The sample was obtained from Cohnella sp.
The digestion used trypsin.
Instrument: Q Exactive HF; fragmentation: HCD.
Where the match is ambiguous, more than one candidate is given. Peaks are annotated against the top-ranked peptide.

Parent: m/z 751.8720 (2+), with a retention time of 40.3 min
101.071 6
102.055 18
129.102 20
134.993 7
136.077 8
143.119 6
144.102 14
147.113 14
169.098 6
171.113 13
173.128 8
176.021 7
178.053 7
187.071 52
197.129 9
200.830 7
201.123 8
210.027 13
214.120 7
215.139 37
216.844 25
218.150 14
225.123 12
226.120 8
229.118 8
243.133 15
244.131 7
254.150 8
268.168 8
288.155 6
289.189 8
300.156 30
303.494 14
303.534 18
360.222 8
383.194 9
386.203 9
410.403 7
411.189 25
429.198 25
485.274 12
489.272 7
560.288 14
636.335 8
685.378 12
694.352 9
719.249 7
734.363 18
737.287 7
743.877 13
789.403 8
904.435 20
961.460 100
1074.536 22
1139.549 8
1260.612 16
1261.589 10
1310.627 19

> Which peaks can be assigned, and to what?
147.113 [y1], 218.150 [y2], 289.189 [y3], 360.222 [y4], 489.272 [y5], 789.403 [y9], 904.435 [y10], 961.460 [y11], 1074.536 [y12], 1260.612 [y14], 243.133 [b2], 300.156 [b3], 429.198 [b4], 129.102 [y1-H2O], 201.123 [y2-NH3], 386.203 [y9-H2O++], 225.123 [b2-H2O], 411.189 [b4-H2O], 102.055 [a1], 215.139 [a2], 143.119 [int IG-CO], 171.113 [int IG], 187.071 [int GE], 214.120 [int AAA], 226.120 [int GSV-H2O], 229.118 [int VE], 244.131 [int GSV]

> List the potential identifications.
- EIGEIGN[Deamidated]GGSVEAAAK (98%)

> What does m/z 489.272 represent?
m/z 489.272: y5, the last 5 residues (EAAAK), charge 1+.

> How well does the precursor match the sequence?
Theory gives m/z 751.8703; the error is then +2.3 ppm.